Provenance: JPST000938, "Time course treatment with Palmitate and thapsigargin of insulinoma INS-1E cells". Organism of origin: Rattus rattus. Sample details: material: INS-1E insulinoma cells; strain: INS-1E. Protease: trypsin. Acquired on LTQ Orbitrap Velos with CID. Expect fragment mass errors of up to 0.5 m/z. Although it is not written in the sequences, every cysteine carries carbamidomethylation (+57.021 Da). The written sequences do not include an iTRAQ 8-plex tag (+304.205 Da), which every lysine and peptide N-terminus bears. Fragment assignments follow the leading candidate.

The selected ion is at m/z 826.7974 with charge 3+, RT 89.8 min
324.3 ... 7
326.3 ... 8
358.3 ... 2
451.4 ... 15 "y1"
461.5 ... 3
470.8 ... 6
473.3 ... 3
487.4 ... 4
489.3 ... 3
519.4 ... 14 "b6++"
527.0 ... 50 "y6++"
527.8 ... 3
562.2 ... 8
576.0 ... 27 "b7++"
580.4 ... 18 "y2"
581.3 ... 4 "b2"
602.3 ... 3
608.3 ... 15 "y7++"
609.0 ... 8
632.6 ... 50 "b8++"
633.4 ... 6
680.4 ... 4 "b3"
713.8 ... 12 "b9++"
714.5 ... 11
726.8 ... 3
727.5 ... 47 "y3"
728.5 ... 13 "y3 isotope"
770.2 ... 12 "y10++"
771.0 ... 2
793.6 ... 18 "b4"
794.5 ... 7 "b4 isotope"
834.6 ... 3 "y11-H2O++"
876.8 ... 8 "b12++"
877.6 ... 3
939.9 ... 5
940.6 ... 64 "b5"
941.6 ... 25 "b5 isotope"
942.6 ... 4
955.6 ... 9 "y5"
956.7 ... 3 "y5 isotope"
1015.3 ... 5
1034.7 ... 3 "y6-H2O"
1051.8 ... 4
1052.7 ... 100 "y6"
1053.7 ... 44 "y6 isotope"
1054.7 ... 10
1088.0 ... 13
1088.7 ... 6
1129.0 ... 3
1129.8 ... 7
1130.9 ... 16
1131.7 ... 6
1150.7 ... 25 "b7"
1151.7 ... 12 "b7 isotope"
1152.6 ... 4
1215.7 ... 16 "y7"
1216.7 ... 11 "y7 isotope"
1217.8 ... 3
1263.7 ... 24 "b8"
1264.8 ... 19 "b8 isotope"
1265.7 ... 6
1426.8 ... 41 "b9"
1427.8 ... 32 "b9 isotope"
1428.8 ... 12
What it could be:
1. EM[Oxidation]VLFPLLYPEVFEK (prob. 0.99)
Elemental formula: C105[13C]14H184N22[15N]2O30S | Precursor error: -1.5 ppm | Intensity explained: 80% | Cleavages seen: 12 of 14 | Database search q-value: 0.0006 | Measured neutral mass: 2477.370 Da